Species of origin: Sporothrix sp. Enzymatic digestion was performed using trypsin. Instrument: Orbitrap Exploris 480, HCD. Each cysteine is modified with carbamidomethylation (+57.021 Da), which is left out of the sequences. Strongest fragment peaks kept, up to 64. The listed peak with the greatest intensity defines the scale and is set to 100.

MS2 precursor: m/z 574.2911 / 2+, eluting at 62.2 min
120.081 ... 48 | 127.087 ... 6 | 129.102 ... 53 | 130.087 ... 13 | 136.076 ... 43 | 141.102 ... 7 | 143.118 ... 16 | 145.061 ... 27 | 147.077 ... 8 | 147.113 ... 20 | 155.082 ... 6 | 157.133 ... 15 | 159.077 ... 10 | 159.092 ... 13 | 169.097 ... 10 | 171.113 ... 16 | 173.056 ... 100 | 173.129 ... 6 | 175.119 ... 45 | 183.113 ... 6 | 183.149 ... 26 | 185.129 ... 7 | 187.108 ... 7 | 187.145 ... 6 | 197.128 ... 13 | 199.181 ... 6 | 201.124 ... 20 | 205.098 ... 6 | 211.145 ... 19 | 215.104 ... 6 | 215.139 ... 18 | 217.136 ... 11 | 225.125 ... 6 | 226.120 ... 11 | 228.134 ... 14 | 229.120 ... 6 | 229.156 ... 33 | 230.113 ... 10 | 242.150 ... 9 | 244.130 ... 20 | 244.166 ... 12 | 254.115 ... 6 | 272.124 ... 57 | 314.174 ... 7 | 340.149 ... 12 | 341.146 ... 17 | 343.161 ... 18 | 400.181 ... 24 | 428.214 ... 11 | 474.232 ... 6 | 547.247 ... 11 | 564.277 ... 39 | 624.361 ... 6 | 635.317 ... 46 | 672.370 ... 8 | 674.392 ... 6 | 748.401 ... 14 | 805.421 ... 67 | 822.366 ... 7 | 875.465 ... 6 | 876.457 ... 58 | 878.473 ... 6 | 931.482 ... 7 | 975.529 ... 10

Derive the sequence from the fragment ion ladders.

Since the precursor at m/z 574.2911 has charge 2+, its neutral mass is 1146.568 Da.

y-ion series, C-terminus onward, starting at 19.018 (water plus a proton):
y1 175.119: +156.101 = R
y? 564.277: +389.158 = a gap of unknown composition
y? 635.317: +71.040 = A
y? 748.401: +113.084 = L/I
y? 805.421: +57.020 = G
y? 876.457: +71.036 = A
y? 975.529: +99.072 = V
Gap from the last y ion to MH+: 172.05 = possibly D + G (order not shown)

b series, N-terminal end first, starting from the mass of a proton (1.007):
b? 173.056: +172.049 = possibly D + G (order not shown)
b? 272.124: +99.068 = V
b? 343.161: +71.037 = A
b? 400.181: +57.020 = G

What the steps support is [172.049]VAGLA[389.158]R; they leave the rest open. Each L may be isoleucine.

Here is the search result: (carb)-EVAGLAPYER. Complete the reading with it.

The gap of 172.049 is (carb)-E, calculated 172.048.
The gap of 389.158 is PYE, calculated 389.159.
Calculated mass 1146.567 Da; observed 1146.568 Da.

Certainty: 90%
Matched peaks:
ion	m/z
imm(Y)	136.076
AP-CO internal	141.102
VA-CO internal	143.118
a1	145.061
LA-CO internal	157.133
AP internal	169.097
VA internal	171.113
b1	173.056
y1	175.119
LA internal	185.129
VAG internal	228.134
AGL internal	242.150
a2	244.130
b2-H2O	254.115
b2	272.124
b3	343.161
b4	400.181
y4-NH3	547.247
y4	564.277
y5	635.317
y6	748.401
y7	805.421
y8	876.457
y9	975.529